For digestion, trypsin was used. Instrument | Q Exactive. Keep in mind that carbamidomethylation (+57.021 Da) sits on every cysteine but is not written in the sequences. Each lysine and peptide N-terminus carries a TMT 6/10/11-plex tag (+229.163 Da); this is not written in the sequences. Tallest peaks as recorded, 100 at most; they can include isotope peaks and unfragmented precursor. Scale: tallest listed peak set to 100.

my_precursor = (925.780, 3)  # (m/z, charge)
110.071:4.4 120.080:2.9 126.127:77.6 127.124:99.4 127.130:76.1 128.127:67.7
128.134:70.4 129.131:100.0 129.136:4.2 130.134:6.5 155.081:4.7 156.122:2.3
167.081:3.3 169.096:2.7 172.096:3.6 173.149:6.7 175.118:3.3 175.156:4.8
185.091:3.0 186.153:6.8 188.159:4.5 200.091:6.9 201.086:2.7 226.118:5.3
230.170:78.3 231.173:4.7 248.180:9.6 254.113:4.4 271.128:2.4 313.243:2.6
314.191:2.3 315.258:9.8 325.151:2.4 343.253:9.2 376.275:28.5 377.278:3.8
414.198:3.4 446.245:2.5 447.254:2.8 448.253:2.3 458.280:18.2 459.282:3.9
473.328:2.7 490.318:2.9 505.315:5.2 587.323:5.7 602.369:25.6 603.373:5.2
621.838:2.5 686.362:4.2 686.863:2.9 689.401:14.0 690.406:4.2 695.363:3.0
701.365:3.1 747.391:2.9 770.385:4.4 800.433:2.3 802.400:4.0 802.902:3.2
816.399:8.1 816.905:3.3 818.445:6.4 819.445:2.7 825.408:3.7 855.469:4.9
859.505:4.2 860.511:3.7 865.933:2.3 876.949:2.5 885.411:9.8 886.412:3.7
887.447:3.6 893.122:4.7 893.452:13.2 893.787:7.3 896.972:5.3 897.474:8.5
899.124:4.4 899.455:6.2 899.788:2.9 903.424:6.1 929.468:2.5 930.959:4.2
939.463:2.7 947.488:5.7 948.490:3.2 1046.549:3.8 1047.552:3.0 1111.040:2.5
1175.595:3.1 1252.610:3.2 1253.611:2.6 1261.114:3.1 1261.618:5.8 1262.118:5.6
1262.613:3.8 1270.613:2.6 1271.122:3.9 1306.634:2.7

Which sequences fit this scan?
IDENS[Phospho]DKEMEVEESPEK (secure, 99%)

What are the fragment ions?
* 376.275 = y1
* 505.315 = y2
* 602.369 = y3
* 689.401 = y4
* 818.445 = y5
* 947.488 = y6
* 1046.549 = y7
* 1175.595 = y8
* 1306.634 = y9
* 896.972 = y11(2+)
* 343.253 = b1
* 458.280 = b2
* 587.323 = b3
* 701.365 = b4
* 800.433 = y5-H2O
* 929.468 = y6-H2O
* 770.385 = b5-H3PO4
* 885.411 = b6-H3PO4
* 621.838 = b7-H3PO4(2+)
* 686.362 = b8-H3PO4(2+)
* 816.399 = b10-H3PO4(2+)
* 865.933 = b11-H3PO4(2+)
* 315.258 = a1
* 893.122 = precursor-H3PO4(3+)
* 747.391 = internal KEME
* 230.170 = intact tag
* 126.127 = tag reporter
* 127.124 = tag reporter
* 127.130 = tag reporter
* 128.127 = tag reporter
* 128.134 = tag reporter
* 129.131 = tag reporter
* 129.136 = tag reporter
* 130.134 = tag reporter
* 231.173 = intact tag iso1
* 377.278 = y1 iso1
* 459.282 = b2 iso1
* 603.373 = y3 iso1
* 686.863 = b8-H3PO4(2+) iso1
* 690.406 = y4 iso1
* 816.905 = b10-H3PO4(2+) iso1
* 819.445 = y5 iso1
* 886.412 = b6-H3PO4 iso1
* 893.452 = precursor-H3PO4(3+) iso1
* 893.787 = precursor-H3PO4(3+) iso2
* 897.474 = y11(2+) iso1
* 948.490 = y6 iso1
* 1047.552 = y7 iso1

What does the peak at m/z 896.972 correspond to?
Ion: y11(2+). m/z: 896.972. Corresponds to the last 11 residues (KEMEVEESPEK), charge 2+.

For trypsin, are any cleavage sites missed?
Uncut after K7; total 1.

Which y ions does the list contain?
y1, y2, y3, y4, y5, y6, y7, y8, y9 and y11.